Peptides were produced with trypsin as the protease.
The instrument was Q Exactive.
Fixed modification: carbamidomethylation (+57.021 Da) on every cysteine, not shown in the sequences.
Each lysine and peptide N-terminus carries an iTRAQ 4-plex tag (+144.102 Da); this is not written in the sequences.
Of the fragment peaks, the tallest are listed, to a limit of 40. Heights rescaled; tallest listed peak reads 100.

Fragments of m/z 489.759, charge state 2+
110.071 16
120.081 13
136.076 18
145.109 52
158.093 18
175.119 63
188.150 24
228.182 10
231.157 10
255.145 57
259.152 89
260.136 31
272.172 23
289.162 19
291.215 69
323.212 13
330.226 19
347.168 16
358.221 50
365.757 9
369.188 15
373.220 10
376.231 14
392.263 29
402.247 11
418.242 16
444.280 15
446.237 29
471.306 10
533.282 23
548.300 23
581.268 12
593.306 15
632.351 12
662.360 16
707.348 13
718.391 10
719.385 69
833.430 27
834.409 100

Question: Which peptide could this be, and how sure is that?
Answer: {"DSVFNPR": "99%"}

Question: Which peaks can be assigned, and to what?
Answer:
mz,ion
175.119,y1
272.172,y2
533.282,y4
632.351,y5
719.385,y6
260.136,b1
347.168,b2
446.237,b3
593.306,b4
707.348,b5
158.093,y1-NH3
255.145,y2-NH3
369.188,y3-NH3
418.242,a3
120.081,imm. F
145.109,tag ion

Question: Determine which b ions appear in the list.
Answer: b1, b2, b3, b4 and b5.